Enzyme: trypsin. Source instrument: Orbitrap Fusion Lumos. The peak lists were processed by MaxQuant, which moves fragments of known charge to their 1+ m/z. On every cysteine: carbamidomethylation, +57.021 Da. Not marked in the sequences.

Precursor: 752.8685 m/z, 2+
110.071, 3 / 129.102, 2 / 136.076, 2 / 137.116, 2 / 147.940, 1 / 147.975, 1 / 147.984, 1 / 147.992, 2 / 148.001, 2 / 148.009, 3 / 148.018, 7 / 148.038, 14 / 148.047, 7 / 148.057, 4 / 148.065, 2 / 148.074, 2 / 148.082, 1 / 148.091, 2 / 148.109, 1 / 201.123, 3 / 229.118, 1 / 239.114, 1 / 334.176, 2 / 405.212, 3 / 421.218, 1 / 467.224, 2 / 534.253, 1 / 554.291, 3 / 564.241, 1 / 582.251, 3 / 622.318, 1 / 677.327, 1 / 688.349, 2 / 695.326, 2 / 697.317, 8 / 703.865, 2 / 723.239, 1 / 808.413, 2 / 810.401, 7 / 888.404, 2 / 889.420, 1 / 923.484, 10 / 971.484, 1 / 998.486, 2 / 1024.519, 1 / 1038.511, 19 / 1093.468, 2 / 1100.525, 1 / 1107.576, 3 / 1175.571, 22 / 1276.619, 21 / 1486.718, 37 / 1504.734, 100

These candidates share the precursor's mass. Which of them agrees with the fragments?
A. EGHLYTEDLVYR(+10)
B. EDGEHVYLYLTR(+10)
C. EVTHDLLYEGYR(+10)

(C)

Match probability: 99%
Peak identities:
immonium H: 110.071
immonium Y: 136.076
a2: 201.123
b2: 229.118
y3: 405.212
b4: 467.224
y4: 534.253
b5-H2O: 564.241
b5: 582.251
b6-H2O: 677.327
y11 2+: 688.349
y5: 697.317
b7: 808.413
y6: 810.401
y7: 923.484
b8: 971.484
y8: 1038.511
b9: 1100.525
y9: 1175.571
y10: 1276.619
prec: 1504.734